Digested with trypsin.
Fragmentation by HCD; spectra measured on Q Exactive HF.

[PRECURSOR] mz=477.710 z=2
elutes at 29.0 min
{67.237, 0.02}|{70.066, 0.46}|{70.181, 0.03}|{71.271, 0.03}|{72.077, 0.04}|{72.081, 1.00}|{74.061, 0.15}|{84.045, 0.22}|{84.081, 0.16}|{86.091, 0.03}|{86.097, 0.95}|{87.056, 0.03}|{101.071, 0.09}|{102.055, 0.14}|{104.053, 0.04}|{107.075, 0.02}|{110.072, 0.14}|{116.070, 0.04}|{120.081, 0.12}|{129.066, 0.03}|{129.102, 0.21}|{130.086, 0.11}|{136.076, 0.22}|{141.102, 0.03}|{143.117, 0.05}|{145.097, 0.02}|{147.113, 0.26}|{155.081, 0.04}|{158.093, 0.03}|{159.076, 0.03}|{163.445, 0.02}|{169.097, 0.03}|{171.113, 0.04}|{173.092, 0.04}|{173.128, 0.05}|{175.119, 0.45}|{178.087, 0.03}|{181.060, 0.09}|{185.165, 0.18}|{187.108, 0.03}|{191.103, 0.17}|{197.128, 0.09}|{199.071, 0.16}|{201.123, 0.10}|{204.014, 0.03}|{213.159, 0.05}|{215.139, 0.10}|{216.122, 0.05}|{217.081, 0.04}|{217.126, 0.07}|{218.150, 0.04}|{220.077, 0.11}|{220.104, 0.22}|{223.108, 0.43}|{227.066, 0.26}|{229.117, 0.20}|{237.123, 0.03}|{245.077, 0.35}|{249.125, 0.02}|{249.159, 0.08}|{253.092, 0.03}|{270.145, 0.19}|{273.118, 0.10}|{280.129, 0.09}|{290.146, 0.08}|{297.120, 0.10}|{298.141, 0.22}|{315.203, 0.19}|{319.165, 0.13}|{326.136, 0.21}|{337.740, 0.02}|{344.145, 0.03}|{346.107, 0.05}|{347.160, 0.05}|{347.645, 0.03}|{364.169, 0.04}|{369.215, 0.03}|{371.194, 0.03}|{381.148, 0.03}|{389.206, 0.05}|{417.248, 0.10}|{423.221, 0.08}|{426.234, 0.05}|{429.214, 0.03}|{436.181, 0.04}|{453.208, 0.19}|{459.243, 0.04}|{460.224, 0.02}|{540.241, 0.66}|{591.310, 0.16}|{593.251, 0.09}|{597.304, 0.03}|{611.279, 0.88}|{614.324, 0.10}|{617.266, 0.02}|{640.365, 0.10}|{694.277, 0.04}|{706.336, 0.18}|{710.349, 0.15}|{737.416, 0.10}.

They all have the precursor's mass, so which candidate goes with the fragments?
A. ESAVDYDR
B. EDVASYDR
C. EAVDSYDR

The peptide is EDVASYDR (B). The matched b and y ions number 4 for A, 8 for B and 4 for C.

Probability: 99%
Assignments: 72.08 (V immonium); 84.05 (E-H2O immonium); 102.06 (a1); 136.08 (Y immonium); 158.09 (y1-NH3); 175.12 (y1); 217.08 (a2); 227.07 (b2-H2O); 245.08 (b2); 273.12 (y2-NH3); 290.15 (y2); 326.14 (b3-H2O); 344.15 (b3); 347.16 (y6-NH3++); 436.18 (y3-NH3); 453.21 (y3); 540.24 (y4); 611.28 (y5); 710.35 (y6)
Looks chimeric with: TPDHQDPPVEPAK, 3+, precursor 477.57. Ions: 147.11 (y1); 218.15 (y2); 315.20 (y3); 640.37 (y6); 694.28 (b6); 737.42 (y7)